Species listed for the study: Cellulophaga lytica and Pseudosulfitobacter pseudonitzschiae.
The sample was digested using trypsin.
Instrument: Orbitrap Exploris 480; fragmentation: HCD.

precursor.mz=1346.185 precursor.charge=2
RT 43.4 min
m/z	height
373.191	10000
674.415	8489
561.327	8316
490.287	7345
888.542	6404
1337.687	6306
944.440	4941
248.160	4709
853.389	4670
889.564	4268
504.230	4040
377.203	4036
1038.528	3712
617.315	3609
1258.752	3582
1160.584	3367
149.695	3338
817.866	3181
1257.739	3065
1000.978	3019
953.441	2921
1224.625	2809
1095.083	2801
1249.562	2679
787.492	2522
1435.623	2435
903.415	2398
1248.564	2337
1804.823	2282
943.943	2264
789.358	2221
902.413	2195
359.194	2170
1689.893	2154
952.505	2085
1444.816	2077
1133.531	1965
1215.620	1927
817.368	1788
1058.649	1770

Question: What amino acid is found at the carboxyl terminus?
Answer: Lysine (K).

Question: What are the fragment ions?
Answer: 248.160 (y2 +TK) | 377.203 (y3 +E) | 490.287 (y4 +L) | 561.327 (y5 +A) | 674.415 (y6 +L) | 787.492 (y7 +I) | 888.542 (y8 +T) | 1058.649 (y10 +AV) | 1257.739 (y12 +QA) | 373.191 (b3 +MLQ) | 504.230 (b4 +M) | 617.315 (b5 +L) | 789.358 (b7 +GD) | 1133.531 (b10 +SKE) | 1248.564 (b11 +D) | 817.368 (b15++) | 902.413 (b17++ +AV) | 359.194 (y3-H2O) | 1215.620 (y23-NH3++) | 943.943 (b18-H2O++) | 1000.978 (b19-NH3++) | 817.866 (b15++ M+1) | 944.440 (b18-H2O++ M+1) | 1249.562 (b11 M+1) | 1258.752 (y12 M+1)

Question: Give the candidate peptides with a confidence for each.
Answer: MLQMLGDSKEDADQAAVTILALETK - 99%

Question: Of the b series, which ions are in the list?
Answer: b3, b4, b5, b7, b10, b11, b15 and b17.

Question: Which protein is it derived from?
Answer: Endothelin-converting enzyme 1 (Celly_1578, F0RA58, Cellulophaga lytica), residues 221 to 245.